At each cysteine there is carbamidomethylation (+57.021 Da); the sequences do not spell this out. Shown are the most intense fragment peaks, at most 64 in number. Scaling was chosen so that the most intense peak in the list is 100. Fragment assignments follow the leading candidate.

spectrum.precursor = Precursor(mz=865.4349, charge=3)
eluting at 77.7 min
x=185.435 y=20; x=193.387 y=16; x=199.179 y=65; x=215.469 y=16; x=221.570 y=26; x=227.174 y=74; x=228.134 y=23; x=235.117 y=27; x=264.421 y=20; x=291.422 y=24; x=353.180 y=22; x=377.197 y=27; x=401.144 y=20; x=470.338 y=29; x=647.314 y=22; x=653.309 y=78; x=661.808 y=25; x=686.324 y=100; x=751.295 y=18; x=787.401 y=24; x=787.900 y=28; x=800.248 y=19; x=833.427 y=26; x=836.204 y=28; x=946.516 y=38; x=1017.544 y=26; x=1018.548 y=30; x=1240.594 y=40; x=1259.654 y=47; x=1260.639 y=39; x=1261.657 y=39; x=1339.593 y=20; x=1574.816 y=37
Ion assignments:
y3 +AMR: 377.197
y6 +PPD: 686.324
y11: 1240.594
y14++ +PHV: 787.401
b2 +IL: 227.174
a2: 199.179
y14++ M+1: 787.900
Suggested sequence: ILVQSMAFMPHVAQQQVPPDAMR, probability 60%
Neutral mass: 2593.283 Da

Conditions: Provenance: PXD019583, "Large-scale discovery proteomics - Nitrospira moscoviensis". In terms of species, the sample is from Nitrospira moscoviensis. Conditions of this sample: run type: fraction series; strain: M-1; genome: NZ_CP011801.1; material: cells; medium: NOB mineral salts medium with nitrite; setting: membrane bioreactor, steady state; extract: soluble protein fraction, high pH reversed-phase fractionated; fraction: high pH fraction 8. enzyme=trypsin. Mass spectrometer: Q Exactive.